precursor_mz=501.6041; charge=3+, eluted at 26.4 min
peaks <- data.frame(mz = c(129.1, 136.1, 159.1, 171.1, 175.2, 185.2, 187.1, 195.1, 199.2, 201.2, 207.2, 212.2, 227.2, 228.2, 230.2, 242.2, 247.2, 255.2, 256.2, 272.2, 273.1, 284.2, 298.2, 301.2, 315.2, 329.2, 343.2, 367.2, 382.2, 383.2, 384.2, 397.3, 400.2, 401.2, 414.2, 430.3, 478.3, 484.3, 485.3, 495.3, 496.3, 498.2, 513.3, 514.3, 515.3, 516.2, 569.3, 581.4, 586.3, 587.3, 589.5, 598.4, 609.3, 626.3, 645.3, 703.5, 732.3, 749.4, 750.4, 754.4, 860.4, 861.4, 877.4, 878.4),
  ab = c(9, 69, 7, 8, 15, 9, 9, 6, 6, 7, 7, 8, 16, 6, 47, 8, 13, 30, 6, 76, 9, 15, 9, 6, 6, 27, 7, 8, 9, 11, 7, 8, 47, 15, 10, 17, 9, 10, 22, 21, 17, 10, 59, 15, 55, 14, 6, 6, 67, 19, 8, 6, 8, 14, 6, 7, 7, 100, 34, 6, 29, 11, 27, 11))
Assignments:
ion	m/z
y1	175.2
y2	272.2
y3	401.2
y4	515.3
y5	586.3
y6	749.4
y7	877.4
b2	230.2
b3	329.2
b4	400.2
b5	513.3
b6	626.3
b7	754.4
y2-NH3	255.2
y5-NH3	569.3
y6-NH3	732.3
y7-NH3	860.4
y7-H2O++	430.3
b4-H2O	382.2
a3	301.2
a5	485.3
b4-NH3 or y3-H2O	383.2
Y immonium	136.1
b5 13C	514.3
y4 13C	516.2
y5 13C	587.3
y6 13C	750.4
y7-NH3 13C	861.4
y7 13C	878.4
ID: TQVALIQYANEPR
Probability correct: 0.99
Molecular formula: C66H107N19O21; Calculated mass: 1501.7889 Da; Precursor error: +1.0 ppm; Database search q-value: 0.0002; From protein: Integrin alpha-2 (Itga2, Q62469); Species: Mus musculus; Measured neutral mass: 1501.790 Da

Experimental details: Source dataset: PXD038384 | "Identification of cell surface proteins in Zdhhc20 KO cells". Sample origin: Mus musculus. ZDHHC20, a palmitoyl transferase found in an shRNA screen to promote the metastatic outgrowth of pancreatic cancer cells, was knocked out by CRISPR/Cas9 in mouse pancreatic cancer cells. The cell surface proteome of the knockout cells was compared with that of the parental cells. Recorded for this sample: material: pancreatic cancer cells; genotype: wild type (parental); extract: cell surface biotinylation enrichment. Proteins were digested with trypsin. Precursors were fragmented using HCD; instrument: Orbitrap Fusion Lumos. Low-resolution MS/MS; allow 0.5 m/z on fragment masses.